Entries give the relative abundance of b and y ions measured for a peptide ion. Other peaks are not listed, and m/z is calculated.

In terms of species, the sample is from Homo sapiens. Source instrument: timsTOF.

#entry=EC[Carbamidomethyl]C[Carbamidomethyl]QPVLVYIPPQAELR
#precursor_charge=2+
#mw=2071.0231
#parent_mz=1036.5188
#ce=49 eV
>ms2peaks
290.08 82 [b2]
417.25 25 [y3]
450.11 61 [b3]
578.17 76 [b4]
616.34 72 [y5]
713.39 47 [y6]
774.29 32 [b6]
810.45 100 [y7]
887.38 45 [b7]
923.53 50 [y8]
986.44 67 [b8]
1086.59 29 [y9]
1149.51 25 [b9]
1185.66 49 [y10]
1298.75 28 [y11]
1494.87 84 [y13]

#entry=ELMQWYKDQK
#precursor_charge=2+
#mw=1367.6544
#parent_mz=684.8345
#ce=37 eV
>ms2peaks
243.13 94 [b2]
275.17 53 [y2]
374.17 49 [b3]
390.20 90 [y3]
502.23 42 [b4]
518.29 89 [y4]
681.36 29 [y5]
867.44 20 [y6]
979.47 95 [b7]
995.49 54 [y7]
1094.50 33 [b8]
1126.54 100 [y8]
1222.56 8 [b9]

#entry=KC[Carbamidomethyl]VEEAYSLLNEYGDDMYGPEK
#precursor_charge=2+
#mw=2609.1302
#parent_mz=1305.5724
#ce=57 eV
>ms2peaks
373.21 79 [y3]
430.23 95 [y4]
646.29 68 [b5]
717.32 100 [b6]
724.33 50 [y6]
839.36 30 [y7]
880.39 44 [b7]
1011.41 45 [y9]
1080.50 75 [b9]
1193.59 56 [b10]
1307.63 90 [b11]
1417.56 11 [y12]
1436.67 14 [b12]

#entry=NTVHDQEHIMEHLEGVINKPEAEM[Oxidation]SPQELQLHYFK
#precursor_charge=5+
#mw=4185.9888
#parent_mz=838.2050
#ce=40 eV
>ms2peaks
457.24 64 [y3]
481.21 51 [b8(2+)]
567.25 11 [b5]
594.30 57 [y4]
695.31 42 [b6]
707.39 74 [y5]
792.86 100 [b13(2+)]
824.35 88 [b7]
835.45 11 [y6]
857.39 70 [b14(2+)]
935.43 40 [b16(2+)]
1048.99 40 [b18(2+)]
1077.57 58 [y8]
1205.63 56 [y9]

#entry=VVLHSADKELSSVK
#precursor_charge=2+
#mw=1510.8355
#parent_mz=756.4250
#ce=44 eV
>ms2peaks
333.21 30 [y3]
420.25 100 [y4]
449.29 25 [b4]
533.33 41 [y5]
536.32 70 [b5]
662.37 63 [y6]
722.38 72 [b7]
790.47 51 [y7]
850.48 42 [b8]
905.49 46 [y8]
976.53 23 [y9]
1063.56 30 [y10]
1092.60 36 [b10]

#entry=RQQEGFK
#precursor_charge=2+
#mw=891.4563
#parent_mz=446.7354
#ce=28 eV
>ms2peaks
285.17 5 [b2]
294.18 7 [y2]
351.20 5 [y3]
413.23 28 [b3]
480.25 4 [y4]
542.27 34 [b4]
599.29 100 [b5]
608.30 2 [y5]
736.36 4 [y6]
746.36 35 [b6]

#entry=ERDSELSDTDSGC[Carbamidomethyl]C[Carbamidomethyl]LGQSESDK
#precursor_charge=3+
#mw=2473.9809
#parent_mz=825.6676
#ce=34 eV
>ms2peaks
262.14 22 [y2]
349.17 50 [y3]
478.21 63 [y4]
512.22 86 [y9(2+)]
517.23 77 [b9(2+)]
565.25 57 [y5]
574.74 74 [b10(2+)]
592.24 55 [y10(2+)]
617.25 73 [b5]
618.25 100 [b11(2+)]
620.75 7 [y11(2+)]
646.77 51 [b12(2+)]
664.27 51 [y12(2+)]
693.30 36 [y6]
721.78 65 [y13(2+)]
726.78 61 [b13(2+)]
730.34 36 [b6]
750.33 53 [y7]
772.30 51 [y14(2+)]
806.80 53 [b14(2+)]
817.37 6 [b7]
863.34 67 [b15(2+)]
863.41 57 [y8]
891.85 91 [b16(2+)]
929.88 34 [y17(2+)]
932.40 33 [b8]
955.88 25 [b17(2+)]
1023.44 49 [y9]
1063.92 34 [b19(2+)]
1148.47 39 [b10]
1164.94 39 [b21(2+)]
1183.47 32 [y10]
1235.50 77 [b11]
1240.49 37 [y11]
1327.53 59 [y12]

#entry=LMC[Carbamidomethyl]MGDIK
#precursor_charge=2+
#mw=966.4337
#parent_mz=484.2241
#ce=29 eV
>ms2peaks
260.20 35 [y2]
375.22 22 [y3]
405.16 20 [b3]
432.25 29 [y4]
563.29 16 [y5]
723.32 100 [y6]
854.36 59 [y7]

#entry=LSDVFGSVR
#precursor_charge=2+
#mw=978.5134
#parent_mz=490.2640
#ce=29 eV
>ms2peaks
316.15 33 [b3]
415.22 41 [b4]
418.24 50 [y4]
565.31 94 [y5]
619.31 44 [b6]
664.38 70 [y6]
779.40 100 [y7]
866.44 44 [y8]

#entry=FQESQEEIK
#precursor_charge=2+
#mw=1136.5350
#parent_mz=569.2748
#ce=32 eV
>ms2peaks
260.20 23 [y2]
389.24 100 [y3]
518.28 51 [y4]
646.34 42 [y5]
733.37 83 [y6]
749.31 84 [b6]
862.42 56 [y7]
990.47 29 [y8]
991.44 41 [b8]

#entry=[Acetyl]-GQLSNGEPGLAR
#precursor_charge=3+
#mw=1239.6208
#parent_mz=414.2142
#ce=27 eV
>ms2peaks
257.16 86 [y5(2+)]
341.18 20 [b3]
359.24 31 [y3]
416.26 55 [y4]
513.31 100 [y5]
571.30 46 [y11(2+)]
599.28 30 [b6]
642.36 57 [y6]

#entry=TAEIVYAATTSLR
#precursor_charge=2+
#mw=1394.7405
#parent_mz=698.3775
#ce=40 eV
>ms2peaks
288.20 94 [y2]
302.13 100 [b3]
415.22 76 [b4]
476.28 73 [y4]
577.33 62 [y5]
648.37 59 [y6]
719.40 62 [y7]
748.39 53 [b7]
819.42 20 [b8]
882.47 96 [y8]
981.54 55 [y9]
1094.62 65 [y10]
1223.66 44 [y11]

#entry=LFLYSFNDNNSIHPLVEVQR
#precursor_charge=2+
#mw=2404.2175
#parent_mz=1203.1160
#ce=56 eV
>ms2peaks
261.16 33 [b2]
374.24 96 [b3]
402.25 96 [y3]
531.29 29 [y4]
630.36 100 [y5]
840.49 43 [y7]
977.55 54 [y8]